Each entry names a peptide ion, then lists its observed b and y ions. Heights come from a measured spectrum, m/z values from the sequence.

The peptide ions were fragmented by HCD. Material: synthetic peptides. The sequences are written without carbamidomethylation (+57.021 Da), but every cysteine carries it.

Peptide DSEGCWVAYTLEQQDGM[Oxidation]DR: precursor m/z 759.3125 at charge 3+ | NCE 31
	175.119 / 100 <y1>
	203.066 / 15 <b2>
	290.146 / 24 <y2>
	332.109 / 11 <b3>
	389.130 / 10 <b4>
	433.177 / 8 <y7^2+>
	437.181 / 4 <y3>
	494.203 / 94 <y4>
	554.240 / 32 <y9^2+>
	609.230 / 68 <y5>
	686.296 / 7 <y11^2+>
	737.288 / 73 <y6>
	864.388 / 3 <y14^2+>
	865.347 / 66 <y7>
	905.346 / 29 <b8>
	994.389 / 61 <y8>
	1080.952 / 3 <y18^2+>
	1107.474 / 28 <y9>
	1208.521 / 10 <y10>
	1371.584 / 5 <y11>
	1411.583 / 1 <b12>
	1442.622 / 6 <y12>
	1541.690 / 1 <y13>

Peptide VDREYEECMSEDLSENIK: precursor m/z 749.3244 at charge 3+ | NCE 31
	147.113 / 85 <y1>
	215.103 / 35 <b2>
	260.197 / 10 <y2>
	352.203 / 14 <y6^2+>
	374.240 / 25 <y3>
	396.680 / 3 <b6^2+>
	461.201 / 10 <b7^2+>
	474.238 / 4 <y8^2+>
	500.246 / 5 <b4>
	503.282 / 31 <y4>
	583.274 / 9 <y10^2+>
	590.314 / 100 <y5>
	606.737 / 2 <b9^2+>
	650.253 / 8 <b10^2+>
	663.310 / 22 <b5>
	703.398 / 51 <y6>
	714.774 / 7 <b11^2+>
	727.811 / 11 <y12^2+>
	792.352 / 56 <b6>
	921.395 / 67 <b7>
	947.468 / 44 <y8>
	1034.500 / 68 <y9>
	1081.426 / 66 <b8>
	1165.541 / 24 <y10>
	1212.466 / 12 <b9>
	1325.571 / 1 <y11>
	1454.614 / 1 <y12>
	1543.568 / 1 <b12>

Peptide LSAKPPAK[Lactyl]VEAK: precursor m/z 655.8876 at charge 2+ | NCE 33
	147.113 / 7 <y1>
	201.123 / 4 <b2>
	218.150 / 6 <y2>
	272.160 / 2 <b3>
	347.193 / 4 <y3>
	400.255 / 3 <b4>
	407.737 / 1 <y7^2+>
	433.261 / 2 <b8^2+>
	446.261 / 3 <y4>
	456.263 / 16 <y8^2+>
	482.795 / 1 <b9^2+>
	497.308 / 2 <b5>
	520.311 / 3 <y9^2+>
	555.830 / 1 <y10^2+>
	599.346 / 2 <y11^2+>
	646.377 / 2 <y5>
	665.398 / 1 <b7>
	717.414 / 2 <y6>
	814.467 / 14 <y7>
	865.514 / 4 <b8>
	911.520 / 100 <y8>
	964.583 / 2 <b9>
	1039.615 / 3 <y9>
	1093.625 / 2 <b10>
	1110.652 / 2 <y10>
	1197.684 / 1 <y11>

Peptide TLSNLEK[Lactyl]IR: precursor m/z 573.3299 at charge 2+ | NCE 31
	175.119 / 77 <y1>
	215.139 / 57 <b2>
	288.203 / 11 <y2>
	302.171 / 7 <b3>
	365.727 / 2 <y5^2+>
	416.214 / 5 <b4>
	488.319 / 18 <y3>
	529.298 / 6 <b5>
	617.362 / 58 <y4>
	730.446 / 27 <y5>
	844.489 / 24 <y6>
	931.521 / 100 <y7>

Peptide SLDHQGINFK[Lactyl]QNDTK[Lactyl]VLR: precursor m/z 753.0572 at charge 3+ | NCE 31
	175.119 / 100 <y1>
	201.123 / 26 <b2>
	288.203 / 34 <y2>
	294.197 / 2 <y4^2+>
	316.150 / 81 <b3>
	344.721 / 2 <y5^2+>
	376.190 / 4 <b7^2+>
	387.271 / 33 <y3>
	433.212 / 10 <b8^2+>
	453.209 / 11 <b4>
	459.256 / 1 <y7^2+>
	506.746 / 1 <b9^2+>
	523.285 / 4 <y8^2+>
	581.268 / 32 <b5>
	587.388 / 8 <y4>
	606.804 / 5 <b10^2+>
	623.344 / 6 <y9^2+>
	638.289 / 26 <b6>
	670.833 / 2 <b11^2+>
	688.435 / 36 <y5>
	727.855 / 4 <b12^2+>
	751.373 / 37 <b7>
	753.899 / 20 <y11^2+>
	803.462 / 33 <y6>
	810.441 / 1 <y12^2+>
	835.892 / 2 <b14^2+>
	865.416 / 35 <b8>
	917.505 / 55 <y7>
	985.484 / 4 <b16^2+>
	1012.485 / 34 <b9>
	1042.026 / 2 <b17^2+>
	1045.564 / 70 <y8>
	1085.566 / 1 <y17^2+>
	1212.601 / 9 <b10>
	1245.680 / 15 <y9>
	1340.659 / 2 <b11>
	1392.748 / 3 <y10>

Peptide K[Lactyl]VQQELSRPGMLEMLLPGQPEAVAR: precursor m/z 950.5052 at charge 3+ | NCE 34
	175.119 / 12 <y1>
	246.156 / 2 <y2>
	300.192 / 12 <b2>
	416.262 / 4 <y4>
	428.250 / 8 <b3>
	462.749 / 9 <y9^2+>
	556.309 / 2 <b4>
	598.325 / 2 <b10^2+>
	642.357 / 17 <y6>
	663.845 / 4 <b11^2+>
	685.352 / 6 <b5>
	720.387 / 2 <b12^2+>
	770.416 / 3 <y7>
	784.909 / 8 <b13^2+>
	798.436 / 2 <b6>
	827.437 / 7 <y8>
	850.429 / 2 <b14^2+>
	885.468 / 3 <b7>
	924.490 / 100 <y9>
	983.024 / 1 <y18^2+>
	1026.540 / 4 <y19^2+>
	1037.574 / 15 <y10>
	1041.569 / 15 <b8>
	1083.082 / 4 <y20^2+>
	1147.603 / 7 <y21^2+>
	1150.658 / 5 <y11>
	1211.633 / 4 <y22^2+>
	1275.662 / 31 <y23^2+>
	1281.698 / 4 <y12>
	1326.683 / 2 <b11>
	1410.741 / 3 <y13>
	1568.810 / 3 <b13>
	1926.019 / 3 <b16>